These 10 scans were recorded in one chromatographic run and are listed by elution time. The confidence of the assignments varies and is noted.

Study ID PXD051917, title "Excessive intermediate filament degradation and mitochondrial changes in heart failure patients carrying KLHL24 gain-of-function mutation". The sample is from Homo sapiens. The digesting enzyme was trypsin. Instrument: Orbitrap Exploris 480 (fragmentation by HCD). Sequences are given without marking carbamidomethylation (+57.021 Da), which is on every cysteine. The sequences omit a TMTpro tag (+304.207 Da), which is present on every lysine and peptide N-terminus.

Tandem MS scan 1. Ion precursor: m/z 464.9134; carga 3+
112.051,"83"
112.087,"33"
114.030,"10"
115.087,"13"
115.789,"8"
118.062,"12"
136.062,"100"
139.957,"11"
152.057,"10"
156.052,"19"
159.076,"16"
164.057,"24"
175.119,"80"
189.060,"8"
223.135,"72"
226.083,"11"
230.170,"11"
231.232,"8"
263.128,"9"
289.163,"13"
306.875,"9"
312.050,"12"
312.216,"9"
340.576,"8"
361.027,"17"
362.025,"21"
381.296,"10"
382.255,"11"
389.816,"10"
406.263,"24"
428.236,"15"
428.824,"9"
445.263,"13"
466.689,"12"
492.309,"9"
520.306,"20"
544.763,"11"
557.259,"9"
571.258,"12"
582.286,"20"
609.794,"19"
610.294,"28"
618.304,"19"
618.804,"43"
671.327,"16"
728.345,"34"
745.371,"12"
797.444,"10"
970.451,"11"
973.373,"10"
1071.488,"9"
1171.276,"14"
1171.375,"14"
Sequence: TNQGQDNRR
Match probability: 75%
What each peak is: 175.119 [y1+], 445.263 [y3+], 223.135 [y3++], 745.371 [y6+], 406.263 [b1+], 520.306 [b2+], 428.236 [y3-NH3+], 671.327 [y5-NH3+], 728.345 [y6-NH3+], 970.451 [y8-NH3+], 492.309 [a2+], 112.087 [imm. R-NH3]

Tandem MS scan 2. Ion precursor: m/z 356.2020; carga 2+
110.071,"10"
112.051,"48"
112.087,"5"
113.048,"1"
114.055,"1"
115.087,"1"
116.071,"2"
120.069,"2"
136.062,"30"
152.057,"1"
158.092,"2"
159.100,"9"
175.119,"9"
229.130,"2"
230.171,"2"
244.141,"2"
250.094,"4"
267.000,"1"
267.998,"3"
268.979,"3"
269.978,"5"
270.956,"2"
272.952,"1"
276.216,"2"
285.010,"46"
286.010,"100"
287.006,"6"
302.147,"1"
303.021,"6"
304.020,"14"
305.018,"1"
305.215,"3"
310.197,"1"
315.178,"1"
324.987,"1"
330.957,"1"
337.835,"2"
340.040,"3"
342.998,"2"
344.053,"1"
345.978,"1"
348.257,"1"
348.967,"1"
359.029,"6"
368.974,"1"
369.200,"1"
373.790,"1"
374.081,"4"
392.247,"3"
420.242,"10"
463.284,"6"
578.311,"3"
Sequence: none found

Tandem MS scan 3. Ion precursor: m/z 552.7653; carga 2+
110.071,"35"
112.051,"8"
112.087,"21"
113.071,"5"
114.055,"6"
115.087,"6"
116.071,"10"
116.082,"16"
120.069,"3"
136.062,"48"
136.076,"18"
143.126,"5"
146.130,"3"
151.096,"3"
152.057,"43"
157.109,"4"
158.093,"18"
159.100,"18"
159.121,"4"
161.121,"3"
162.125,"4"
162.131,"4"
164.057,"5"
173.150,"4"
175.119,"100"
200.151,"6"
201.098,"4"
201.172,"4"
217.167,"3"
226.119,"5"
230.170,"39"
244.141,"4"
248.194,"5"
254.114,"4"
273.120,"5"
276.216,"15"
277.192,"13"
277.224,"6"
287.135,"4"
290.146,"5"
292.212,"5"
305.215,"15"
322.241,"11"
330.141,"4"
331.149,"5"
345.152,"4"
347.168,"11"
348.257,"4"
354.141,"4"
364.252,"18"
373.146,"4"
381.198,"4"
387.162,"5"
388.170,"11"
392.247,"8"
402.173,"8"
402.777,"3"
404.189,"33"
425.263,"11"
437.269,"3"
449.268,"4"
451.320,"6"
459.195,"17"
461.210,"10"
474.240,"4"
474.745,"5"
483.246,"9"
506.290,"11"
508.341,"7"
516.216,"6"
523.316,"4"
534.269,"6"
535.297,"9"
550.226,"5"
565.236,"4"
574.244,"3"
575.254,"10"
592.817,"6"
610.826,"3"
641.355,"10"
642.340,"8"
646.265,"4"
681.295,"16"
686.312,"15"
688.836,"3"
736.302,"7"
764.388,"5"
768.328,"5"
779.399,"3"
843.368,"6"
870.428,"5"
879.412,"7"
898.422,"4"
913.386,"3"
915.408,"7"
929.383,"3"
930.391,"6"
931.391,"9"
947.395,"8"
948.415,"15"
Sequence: none found

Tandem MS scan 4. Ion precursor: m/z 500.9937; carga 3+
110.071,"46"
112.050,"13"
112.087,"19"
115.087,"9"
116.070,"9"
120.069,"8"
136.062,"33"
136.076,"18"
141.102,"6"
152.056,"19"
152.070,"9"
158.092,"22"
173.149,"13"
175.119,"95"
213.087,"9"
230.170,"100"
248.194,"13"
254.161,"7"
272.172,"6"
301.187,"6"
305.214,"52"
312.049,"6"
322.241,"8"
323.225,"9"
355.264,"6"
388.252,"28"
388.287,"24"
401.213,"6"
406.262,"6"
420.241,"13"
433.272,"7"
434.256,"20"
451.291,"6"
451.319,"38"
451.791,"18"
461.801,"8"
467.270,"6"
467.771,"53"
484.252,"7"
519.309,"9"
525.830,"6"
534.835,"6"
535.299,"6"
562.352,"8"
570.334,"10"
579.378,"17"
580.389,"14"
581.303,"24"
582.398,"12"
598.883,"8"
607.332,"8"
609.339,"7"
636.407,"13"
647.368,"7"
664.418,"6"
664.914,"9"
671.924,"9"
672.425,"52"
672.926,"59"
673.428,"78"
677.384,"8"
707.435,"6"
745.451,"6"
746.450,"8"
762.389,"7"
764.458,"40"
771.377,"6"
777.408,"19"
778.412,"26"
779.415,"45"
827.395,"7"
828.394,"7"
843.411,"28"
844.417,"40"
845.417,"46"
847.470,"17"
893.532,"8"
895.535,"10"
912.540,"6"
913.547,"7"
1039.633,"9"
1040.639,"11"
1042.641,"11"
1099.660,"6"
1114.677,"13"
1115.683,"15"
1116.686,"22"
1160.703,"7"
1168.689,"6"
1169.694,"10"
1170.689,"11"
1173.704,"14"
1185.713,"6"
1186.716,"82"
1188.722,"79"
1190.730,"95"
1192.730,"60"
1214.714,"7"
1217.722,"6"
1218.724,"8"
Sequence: unassigned

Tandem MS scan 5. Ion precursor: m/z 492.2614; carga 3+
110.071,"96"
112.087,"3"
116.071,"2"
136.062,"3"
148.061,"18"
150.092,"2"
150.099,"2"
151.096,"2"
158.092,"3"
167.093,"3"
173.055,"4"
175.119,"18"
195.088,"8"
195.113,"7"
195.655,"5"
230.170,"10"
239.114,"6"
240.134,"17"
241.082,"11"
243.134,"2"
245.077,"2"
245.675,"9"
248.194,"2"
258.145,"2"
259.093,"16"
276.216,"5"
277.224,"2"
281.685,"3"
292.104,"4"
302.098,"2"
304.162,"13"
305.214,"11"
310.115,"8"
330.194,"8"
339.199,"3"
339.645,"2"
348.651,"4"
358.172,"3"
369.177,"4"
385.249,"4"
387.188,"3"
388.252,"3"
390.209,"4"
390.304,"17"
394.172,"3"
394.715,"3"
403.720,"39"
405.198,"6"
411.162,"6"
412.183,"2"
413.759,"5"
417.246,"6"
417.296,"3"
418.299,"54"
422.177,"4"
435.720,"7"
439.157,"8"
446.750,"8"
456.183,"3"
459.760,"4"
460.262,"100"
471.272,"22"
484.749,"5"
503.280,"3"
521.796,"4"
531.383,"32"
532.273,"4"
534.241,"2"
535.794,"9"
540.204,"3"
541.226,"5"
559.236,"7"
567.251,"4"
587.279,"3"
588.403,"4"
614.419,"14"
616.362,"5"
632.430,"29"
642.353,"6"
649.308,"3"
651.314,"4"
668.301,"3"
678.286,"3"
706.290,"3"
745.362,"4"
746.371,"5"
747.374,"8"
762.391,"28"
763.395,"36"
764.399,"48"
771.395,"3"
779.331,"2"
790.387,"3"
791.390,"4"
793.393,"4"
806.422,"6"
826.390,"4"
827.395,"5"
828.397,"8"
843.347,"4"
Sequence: no confident match

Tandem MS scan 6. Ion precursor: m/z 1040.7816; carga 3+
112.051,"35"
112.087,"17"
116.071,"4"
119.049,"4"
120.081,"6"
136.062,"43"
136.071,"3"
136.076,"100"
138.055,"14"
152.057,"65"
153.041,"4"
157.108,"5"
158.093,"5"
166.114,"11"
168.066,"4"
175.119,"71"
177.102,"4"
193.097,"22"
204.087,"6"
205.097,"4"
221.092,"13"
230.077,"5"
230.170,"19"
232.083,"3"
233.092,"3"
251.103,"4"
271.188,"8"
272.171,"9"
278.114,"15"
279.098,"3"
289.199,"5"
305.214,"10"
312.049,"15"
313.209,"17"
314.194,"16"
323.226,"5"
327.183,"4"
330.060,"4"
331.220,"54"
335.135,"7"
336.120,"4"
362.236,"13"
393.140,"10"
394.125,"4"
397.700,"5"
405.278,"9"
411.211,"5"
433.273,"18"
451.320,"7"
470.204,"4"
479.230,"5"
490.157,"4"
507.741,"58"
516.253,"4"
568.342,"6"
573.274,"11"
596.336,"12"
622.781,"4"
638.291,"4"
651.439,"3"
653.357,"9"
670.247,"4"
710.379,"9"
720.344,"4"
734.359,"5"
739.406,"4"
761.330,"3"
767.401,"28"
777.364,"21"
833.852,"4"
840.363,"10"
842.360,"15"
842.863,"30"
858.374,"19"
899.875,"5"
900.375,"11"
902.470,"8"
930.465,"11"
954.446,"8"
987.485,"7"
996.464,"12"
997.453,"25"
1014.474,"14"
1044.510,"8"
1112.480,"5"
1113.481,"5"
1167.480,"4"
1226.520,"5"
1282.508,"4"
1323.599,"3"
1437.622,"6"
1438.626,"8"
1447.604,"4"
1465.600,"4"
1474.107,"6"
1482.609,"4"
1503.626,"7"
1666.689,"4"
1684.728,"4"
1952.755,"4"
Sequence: no reliable match

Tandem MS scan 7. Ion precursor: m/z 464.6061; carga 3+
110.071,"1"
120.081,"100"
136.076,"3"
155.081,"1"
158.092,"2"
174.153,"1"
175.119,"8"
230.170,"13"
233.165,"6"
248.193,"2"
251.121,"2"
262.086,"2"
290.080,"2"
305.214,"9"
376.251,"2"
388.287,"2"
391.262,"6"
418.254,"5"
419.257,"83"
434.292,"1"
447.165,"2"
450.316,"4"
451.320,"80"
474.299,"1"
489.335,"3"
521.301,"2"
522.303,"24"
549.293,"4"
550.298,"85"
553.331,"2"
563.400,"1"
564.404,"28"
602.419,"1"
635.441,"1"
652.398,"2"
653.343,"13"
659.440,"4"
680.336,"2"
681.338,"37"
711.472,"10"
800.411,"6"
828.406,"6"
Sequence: SSDSFLK
Match probability: 35%
What each peak is: 451.320 [y1+], 564.404 [y2+], 711.472 [y3+], 681.338 [b4+], 828.406 [b5+], 434.292 [y1-NH3+], 653.343 [a4+], 800.411 [a5+], 120.081 [imm. F], 305.214 [tag ion]

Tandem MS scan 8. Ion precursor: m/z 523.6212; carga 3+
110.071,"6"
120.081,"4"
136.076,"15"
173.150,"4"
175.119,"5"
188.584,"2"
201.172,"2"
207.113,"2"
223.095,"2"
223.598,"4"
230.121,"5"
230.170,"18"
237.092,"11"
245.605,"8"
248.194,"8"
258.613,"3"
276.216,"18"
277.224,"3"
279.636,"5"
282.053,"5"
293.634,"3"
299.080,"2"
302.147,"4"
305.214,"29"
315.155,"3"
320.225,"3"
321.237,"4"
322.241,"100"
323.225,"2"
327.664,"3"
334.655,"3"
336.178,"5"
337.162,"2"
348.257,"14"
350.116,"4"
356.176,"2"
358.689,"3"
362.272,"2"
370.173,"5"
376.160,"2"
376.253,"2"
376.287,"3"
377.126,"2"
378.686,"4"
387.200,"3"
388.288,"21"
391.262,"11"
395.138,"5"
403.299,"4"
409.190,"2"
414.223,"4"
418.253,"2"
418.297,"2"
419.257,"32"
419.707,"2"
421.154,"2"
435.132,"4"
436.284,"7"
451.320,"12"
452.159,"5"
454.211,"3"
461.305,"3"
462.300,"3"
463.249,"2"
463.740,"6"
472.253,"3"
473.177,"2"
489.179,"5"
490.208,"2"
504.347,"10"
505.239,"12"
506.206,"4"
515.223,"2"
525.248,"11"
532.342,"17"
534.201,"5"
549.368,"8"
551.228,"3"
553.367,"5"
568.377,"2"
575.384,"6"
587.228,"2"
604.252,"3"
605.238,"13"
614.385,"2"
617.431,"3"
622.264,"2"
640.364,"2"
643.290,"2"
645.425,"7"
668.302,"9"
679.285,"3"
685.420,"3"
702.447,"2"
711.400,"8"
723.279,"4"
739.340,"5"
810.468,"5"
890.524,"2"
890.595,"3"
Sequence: none found

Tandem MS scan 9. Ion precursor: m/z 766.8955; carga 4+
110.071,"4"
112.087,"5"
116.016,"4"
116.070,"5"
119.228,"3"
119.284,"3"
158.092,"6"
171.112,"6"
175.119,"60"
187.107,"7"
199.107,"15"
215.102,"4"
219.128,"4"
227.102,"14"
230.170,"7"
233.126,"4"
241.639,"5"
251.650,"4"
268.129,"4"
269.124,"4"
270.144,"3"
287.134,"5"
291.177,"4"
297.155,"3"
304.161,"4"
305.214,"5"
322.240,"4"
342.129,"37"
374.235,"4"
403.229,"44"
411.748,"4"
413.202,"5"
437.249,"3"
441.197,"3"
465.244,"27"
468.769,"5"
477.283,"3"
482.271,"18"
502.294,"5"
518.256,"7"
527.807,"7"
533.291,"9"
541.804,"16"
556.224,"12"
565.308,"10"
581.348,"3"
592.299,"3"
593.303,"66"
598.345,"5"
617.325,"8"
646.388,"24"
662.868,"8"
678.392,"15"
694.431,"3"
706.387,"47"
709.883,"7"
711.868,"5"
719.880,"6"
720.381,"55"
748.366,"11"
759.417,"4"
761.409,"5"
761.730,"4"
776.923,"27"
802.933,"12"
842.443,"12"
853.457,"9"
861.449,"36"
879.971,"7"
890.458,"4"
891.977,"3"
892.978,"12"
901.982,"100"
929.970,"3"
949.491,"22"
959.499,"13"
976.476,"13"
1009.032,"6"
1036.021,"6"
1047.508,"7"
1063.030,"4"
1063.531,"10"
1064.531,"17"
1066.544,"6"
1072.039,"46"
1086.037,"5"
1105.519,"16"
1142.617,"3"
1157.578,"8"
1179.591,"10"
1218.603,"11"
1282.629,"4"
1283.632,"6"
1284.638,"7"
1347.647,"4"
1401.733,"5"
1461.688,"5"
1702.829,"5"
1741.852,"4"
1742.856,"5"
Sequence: unidentified
A peptide near this m/z would explain some peaks: HRLQNEIEDLMVDVER (3+), giving 175.119 [y1+], 304.161 [y2+], 403.229 [y3+], 518.256 [y4+], 617.325 [y5+], 748.366 [y6+], 861.449 [y7+], 976.476 [y8+], 1105.519 [y9+], 1218.603 [y10+], 1347.647 [y11+], 1461.688 [y12+], 1702.829 [y14+]

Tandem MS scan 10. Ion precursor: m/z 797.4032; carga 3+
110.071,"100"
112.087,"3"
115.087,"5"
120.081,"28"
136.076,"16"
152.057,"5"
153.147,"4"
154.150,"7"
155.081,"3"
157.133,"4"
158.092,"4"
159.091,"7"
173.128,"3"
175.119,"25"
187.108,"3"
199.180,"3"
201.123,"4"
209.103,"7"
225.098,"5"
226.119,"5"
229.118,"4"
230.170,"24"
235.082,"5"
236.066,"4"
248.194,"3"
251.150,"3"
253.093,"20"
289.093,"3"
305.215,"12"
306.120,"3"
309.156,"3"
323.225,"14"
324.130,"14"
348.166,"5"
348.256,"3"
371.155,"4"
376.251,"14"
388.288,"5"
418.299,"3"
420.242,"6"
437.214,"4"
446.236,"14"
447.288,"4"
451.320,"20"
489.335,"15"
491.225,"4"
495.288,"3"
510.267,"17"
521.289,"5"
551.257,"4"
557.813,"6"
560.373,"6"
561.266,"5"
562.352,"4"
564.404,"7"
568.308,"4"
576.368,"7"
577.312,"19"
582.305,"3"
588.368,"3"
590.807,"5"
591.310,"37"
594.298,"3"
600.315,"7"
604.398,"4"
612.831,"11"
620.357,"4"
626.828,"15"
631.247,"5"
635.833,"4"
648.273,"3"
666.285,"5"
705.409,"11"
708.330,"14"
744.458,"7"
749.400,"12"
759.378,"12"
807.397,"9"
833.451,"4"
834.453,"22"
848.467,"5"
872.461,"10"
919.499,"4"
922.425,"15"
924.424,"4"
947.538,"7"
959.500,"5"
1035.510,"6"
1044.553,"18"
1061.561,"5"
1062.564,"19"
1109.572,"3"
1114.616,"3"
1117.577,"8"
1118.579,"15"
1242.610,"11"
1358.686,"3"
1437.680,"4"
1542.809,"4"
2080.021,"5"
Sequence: not identified